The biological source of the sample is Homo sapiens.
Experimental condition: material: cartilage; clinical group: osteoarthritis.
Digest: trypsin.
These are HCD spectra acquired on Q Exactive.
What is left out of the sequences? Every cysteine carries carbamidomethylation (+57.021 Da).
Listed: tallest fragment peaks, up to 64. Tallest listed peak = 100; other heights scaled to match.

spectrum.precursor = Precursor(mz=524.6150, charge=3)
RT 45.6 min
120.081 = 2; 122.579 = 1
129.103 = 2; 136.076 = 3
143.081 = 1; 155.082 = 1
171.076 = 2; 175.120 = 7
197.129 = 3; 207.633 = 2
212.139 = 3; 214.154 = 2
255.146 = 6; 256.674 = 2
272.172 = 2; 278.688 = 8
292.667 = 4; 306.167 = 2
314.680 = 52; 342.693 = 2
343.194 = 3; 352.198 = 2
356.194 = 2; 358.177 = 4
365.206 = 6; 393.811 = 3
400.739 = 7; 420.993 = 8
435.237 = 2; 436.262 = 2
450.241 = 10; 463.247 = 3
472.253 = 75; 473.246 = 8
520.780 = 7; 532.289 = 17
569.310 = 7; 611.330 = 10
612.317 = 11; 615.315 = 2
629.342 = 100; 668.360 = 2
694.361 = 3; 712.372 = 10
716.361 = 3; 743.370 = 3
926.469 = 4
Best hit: TRRVDTVDPPYPR - secure
Mods: none; Elemental formula: C68H110N22O21; Share of listed intensity explained: 79%; Bonds covered: 8 of 12; Source protein: Vitronectin (VTN, P04004); Location: 451-463; Species: Homo sapiens; Observed mass: 1570.823 Da
Interpreted peaks:
| m/z | ion |
|---|---|
| 136.076 | immonium Y |
| 175.120 | y1 |
| 207.633 | b3²⁺ |
| 255.146 | y2-NH3 |
| 272.172 | y2 |
| 306.167 | b5-NH3²⁺ |
| 314.680 | b5²⁺ |
| 358.177 | int(PPY) |
| 365.206 | b6²⁺ |
| 435.237 | y3 |
| 463.247 | b8-H2O²⁺ |
| 472.253 | b8²⁺ |
| 520.780 | b9²⁺ |
| 532.289 | y4 |
| 569.310 | b10²⁺ |
| 611.330 | b5-NH3 |
| 612.317 | y5-NH3 |
| 629.342 | y5 |
| 712.372 | b6-NH3 |
| 926.469 | b8-NH3 |